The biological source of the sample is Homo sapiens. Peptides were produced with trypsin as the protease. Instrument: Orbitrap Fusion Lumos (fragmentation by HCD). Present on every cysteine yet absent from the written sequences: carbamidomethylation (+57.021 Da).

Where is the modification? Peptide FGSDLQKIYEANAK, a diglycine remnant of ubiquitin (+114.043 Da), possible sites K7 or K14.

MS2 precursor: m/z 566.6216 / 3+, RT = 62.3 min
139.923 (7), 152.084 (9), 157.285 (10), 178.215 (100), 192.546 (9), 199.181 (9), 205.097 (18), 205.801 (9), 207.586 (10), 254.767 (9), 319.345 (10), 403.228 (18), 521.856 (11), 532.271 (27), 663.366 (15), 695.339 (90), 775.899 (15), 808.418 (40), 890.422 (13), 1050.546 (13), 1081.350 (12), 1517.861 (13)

Site: K7. Peptide: FGSDLQK[+114.0429]IYEANAK. On the basis of y5 at 532.271, y6 at 695.339 and y7 at 808.418, the site that fits is K7, not K14.

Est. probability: 0.99
Marked peaks: 403.228 = y4, 532.271 = y5, 695.339 = y6, 808.418 = y7, 1050.546 = y8, 775.899 = y13++, 205.097 = b2, 890.422 = b7